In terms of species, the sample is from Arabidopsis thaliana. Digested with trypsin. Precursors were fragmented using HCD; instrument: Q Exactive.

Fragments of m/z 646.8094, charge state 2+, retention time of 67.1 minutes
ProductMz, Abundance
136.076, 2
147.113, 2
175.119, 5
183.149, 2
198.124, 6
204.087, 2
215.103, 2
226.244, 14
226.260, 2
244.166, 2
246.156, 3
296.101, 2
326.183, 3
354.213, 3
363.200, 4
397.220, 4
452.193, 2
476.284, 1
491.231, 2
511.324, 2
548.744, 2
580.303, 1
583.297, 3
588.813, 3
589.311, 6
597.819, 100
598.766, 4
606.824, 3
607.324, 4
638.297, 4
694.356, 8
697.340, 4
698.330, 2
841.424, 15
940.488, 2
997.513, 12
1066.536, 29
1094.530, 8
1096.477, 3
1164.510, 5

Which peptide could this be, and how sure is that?
KS(ph)GVFSMISTR
Posterior probability: 0.99

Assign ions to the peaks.
y1+ at 175.12; y3+ at 363.20; y4+ at 476.28; y5+ at 607.32; y6+ at 694.36; y7+ at 841.42; y8+ at 940.49; y9+ at 997.51; y10+ at 1164.51; b2+ at 296.10; b4+ at 452.19; y5-H2O+ at 589.31; y10-H3PO4+ at 1066.54; b2-H3PO4+ at 198.12; b4-H3PO4+ at 354.21; prec-H3PO4++ at 597.82; prec-NH3++ at 638.30

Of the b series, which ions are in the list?
b2 and b4.

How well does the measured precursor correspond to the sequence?
Referenced to the computed m/z of 646.8071, the error is +3.6 ppm.